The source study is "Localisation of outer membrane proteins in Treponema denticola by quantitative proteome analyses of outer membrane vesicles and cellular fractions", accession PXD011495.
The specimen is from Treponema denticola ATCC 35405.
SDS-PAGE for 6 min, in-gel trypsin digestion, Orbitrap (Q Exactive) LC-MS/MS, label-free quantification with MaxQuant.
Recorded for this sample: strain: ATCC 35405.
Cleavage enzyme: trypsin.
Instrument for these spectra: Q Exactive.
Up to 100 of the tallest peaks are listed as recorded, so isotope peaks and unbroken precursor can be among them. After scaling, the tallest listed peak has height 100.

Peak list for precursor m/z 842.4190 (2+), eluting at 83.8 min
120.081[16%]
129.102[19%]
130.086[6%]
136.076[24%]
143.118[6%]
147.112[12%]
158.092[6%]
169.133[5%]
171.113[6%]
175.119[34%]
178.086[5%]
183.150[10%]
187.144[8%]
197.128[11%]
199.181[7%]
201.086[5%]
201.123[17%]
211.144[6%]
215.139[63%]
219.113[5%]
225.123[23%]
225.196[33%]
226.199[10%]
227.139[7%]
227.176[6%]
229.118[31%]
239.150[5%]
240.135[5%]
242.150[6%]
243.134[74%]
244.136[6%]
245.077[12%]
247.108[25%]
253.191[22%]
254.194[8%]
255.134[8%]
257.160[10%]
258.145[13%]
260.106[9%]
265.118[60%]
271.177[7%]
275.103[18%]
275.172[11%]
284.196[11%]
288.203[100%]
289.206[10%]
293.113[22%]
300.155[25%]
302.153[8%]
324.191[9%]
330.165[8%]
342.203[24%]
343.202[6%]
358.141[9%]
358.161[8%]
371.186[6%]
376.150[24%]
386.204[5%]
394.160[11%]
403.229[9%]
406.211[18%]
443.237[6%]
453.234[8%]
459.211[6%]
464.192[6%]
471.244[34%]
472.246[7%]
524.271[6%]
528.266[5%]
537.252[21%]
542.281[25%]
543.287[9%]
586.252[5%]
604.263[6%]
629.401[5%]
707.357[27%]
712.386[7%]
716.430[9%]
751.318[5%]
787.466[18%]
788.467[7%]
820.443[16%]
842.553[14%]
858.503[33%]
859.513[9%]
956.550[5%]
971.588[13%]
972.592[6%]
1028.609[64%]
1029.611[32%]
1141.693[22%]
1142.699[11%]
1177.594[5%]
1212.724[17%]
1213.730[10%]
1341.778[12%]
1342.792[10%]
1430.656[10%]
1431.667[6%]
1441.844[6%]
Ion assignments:
ion	m/z
a2	265.118
internal LDEI	471.244
y6	707.357
b3-H2O	376.150
imm. Y	136.076
b2	293.113
y4	537.252
y1-H2O	129.102
b2-H2O	275.103
y3	406.211
y7	820.443
y2-NH3	258.145
y1	147.112
internal IIG	284.196
b3	394.160
y2	275.172
y2-H2O	257.160
internal TLD	330.165
internal GLM	302.153
internal LDE	358.161
internal LDEI M+1	472.246
internal TLDE	459.211
b5-H2O	604.263
y1-NH3	130.086
b6	751.318
y10	1177.594
Proposed peptide: (+42.01)-SYTLDEIIGLMMQK, probability 85%; alternatively anything else, probability 15%
Formula: C74H122N16O24S2; Monoisotopic mass: 1682.8259 Da; Precursor error: -1.5 ppm; Explained intensity: 27%; Backbone bonds with an ion: 10 of 13; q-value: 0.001; Source protein: Uncharacterized protein (TDE_1247, Q73NA8); Organism: Treponema denticola